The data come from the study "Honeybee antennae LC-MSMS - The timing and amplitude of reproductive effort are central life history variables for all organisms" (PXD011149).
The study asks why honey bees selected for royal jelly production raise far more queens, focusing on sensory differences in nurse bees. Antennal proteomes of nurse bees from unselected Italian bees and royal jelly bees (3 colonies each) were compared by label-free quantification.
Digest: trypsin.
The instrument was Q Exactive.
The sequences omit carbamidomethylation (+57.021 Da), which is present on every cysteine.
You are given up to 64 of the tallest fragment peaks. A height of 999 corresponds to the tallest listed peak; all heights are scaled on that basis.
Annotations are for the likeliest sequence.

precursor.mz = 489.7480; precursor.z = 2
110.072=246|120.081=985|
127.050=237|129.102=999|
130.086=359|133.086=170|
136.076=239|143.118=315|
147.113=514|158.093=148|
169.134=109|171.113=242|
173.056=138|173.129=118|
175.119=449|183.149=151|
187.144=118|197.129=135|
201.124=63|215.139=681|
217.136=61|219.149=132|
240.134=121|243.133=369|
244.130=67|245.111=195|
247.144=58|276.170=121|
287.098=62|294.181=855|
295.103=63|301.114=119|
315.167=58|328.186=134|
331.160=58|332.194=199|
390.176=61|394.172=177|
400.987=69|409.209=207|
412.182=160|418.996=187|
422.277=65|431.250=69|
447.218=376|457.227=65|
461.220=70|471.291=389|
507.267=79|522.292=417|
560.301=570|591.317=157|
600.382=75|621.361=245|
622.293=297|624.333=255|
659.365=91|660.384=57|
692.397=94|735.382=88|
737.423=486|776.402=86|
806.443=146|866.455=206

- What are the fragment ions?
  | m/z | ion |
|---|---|
| 147.113 | y1 |
| 294.181 | y2 |
| 409.209 | y3 |
| 522.292 | y4 |
| 621.361 | y5 |
| 692.397 | y6 |
| 806.443 | y7 |
| 173.056 | b2 |
| 287.098 | b3 |
| 129.102 | y1-H2O |
| 130.086 | y1-NH3 |
| 276.170 | y2-H2O |
| 301.114 | int(DNA) |
| 328.186 | int(VLD) |
| 120.081 | imm. F |

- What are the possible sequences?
  GDNAVLDFK (99%)